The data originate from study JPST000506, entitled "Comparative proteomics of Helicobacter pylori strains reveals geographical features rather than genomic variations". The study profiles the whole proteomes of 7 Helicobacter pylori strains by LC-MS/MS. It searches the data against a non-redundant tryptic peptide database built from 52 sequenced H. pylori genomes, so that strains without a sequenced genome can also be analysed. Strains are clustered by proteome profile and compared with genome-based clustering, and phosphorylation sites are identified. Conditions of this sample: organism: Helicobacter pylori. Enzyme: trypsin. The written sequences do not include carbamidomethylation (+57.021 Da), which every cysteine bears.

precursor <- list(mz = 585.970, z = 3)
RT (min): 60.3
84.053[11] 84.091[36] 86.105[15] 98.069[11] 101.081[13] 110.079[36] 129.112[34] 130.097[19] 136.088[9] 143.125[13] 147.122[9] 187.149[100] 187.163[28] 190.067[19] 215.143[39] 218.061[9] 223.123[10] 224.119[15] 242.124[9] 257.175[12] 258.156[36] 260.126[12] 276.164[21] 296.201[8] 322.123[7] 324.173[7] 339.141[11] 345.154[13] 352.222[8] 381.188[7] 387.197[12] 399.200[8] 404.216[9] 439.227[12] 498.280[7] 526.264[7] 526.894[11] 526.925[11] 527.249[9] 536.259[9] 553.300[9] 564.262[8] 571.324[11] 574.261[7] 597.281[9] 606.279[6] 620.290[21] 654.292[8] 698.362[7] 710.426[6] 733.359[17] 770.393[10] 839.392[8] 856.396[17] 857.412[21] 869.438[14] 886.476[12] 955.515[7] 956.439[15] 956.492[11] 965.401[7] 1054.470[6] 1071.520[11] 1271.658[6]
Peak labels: 404.216: y(3), 620.290: y(5), 733.359: y(6), 1071.520: y(9), 536.259: y(9)^2, 886.476: b(8), 1054.470: y(9)-NH3, 527.249: y(9)-H2O^2, 869.438: b(8)-NH3
Proposed peptides:
1) KLQDSISNHLSEQEK (90%)
Elemental formula: C73H122N22O28 | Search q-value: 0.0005 | Residues whose order the peaks leave open: K1-I6, S7-N8, S11-E12, Q13-K15